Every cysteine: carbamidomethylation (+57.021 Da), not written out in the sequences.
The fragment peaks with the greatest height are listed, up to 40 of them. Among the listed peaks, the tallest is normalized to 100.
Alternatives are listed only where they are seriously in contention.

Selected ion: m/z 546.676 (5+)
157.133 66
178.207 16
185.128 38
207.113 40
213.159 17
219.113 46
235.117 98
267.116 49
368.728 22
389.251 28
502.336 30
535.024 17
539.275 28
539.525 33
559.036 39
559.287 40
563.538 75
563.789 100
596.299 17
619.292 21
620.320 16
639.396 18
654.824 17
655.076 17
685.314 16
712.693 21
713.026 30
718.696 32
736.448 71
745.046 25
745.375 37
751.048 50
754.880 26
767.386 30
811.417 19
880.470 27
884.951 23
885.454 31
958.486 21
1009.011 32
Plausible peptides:
#1 LAYMPHTFFIGDHANMFPHLK(+114.04)K	fairly confident
#2 LAYMPHTFFIGDHANMFPHLKK(+114.04)	doubtful
Modified residues: a diglycine remnant of ubiquitin on K21
Chemical formula: C128H185N33O30S2
Theoretical neutral mass: 2728.3407 Da
Bonds covered: 12 of 21
Protein match: UDP-N-acetylglucosamine--peptide N-acetylglucosaminyltransferase 110 kDa subunit (OGT, O15294)
Position in protein: 696-717
Observed mass: 2728.344 Da
Order not fixed by the main ion series: L1-A2, Y3-M4, G11-F17, K21-K22
Assignments for the leading candidate: 389.25 [y2], 502.34 [y3], 639.40 [y4], 736.45 [y5], 368.73 [y5++], 754.88 [y12++], 811.42 [y13++], 884.95 [y14++], 958.49 [y15++], 1009.01 [y16++], 718.70 [y17+++], 751.05 [y18+++], 185.13 [b2], 157.13 [a2], 885.45 [y14++ iso1]

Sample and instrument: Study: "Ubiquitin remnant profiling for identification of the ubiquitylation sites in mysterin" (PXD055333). Biological source: Homo sapiens. Sample conditions: strain: HEK293T; material: cells; genotype: mysterin RZ finger mutant (H4509A) overexpression; extract: K-ε-GG ubiquitin remnant peptide enrichment. Enzyme used for proteolysis: trypsin. The instrument was Orbitrap Fusion Lumos, and the fragmentation method was HCD.